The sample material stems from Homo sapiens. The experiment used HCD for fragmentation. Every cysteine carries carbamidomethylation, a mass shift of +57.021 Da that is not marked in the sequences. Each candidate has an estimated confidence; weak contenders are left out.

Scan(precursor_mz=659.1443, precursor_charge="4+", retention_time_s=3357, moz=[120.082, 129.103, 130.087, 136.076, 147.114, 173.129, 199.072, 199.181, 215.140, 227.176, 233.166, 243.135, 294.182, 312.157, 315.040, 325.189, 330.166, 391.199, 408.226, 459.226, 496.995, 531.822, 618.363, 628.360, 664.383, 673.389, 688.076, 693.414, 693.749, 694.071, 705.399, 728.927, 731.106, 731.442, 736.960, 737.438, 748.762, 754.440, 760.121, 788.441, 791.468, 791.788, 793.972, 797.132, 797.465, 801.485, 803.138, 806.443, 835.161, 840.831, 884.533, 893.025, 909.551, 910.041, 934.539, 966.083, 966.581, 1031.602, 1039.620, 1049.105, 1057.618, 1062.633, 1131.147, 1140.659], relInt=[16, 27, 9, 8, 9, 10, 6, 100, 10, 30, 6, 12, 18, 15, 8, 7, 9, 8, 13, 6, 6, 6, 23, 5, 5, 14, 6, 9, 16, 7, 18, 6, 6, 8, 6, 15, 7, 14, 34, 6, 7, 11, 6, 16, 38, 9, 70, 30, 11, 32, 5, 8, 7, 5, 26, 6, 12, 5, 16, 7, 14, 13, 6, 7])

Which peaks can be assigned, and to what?
120.082 is immonium F | 129.103 is y1-H2O | 130.087 is y1-NH3 | 147.114 is y1 | 199.181 is a2 | 215.140 is LE-CO internal | 227.176 is b2 | 243.135 is LE internal | 294.182 is y2 | 312.157 is LES-H2O internal | 325.189 is PLN internal | 330.166 is LES internal | 391.199 is y3-NH3 | 408.226 is y3 | 531.822 is y9(2+) | 618.363 is y5 | 693.414 is y17(3+) | 693.749 is y17(3+) 13C | 705.399 is y6 | 731.106 is y18(3+) | 731.442 is y18(3+) 13C | 760.121 is y19(3+) | 788.441 is y7-H2O | 803.138 is y20(3+) | 806.443 is y7 | 840.831 is y21(3+) | 909.551 is y15(2+) | 934.539 is y8 | 966.083 is y16(2+) | 966.581 is y16(2+) 13C | 1039.620 is y17(2+) | 1062.633 is y9

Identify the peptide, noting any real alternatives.
ILESIFLKRSQQKKKTSPLNFK (confident, 99%)

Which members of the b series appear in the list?
b2.

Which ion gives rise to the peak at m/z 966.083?
m/z 966.083: y16(2+), the last 16 residues (LKRSQQKKKTSPLNFK), charge 2+.

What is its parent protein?
Tyrosine-protein kinase BTK (BTK, Q06187), residues 5 to 26.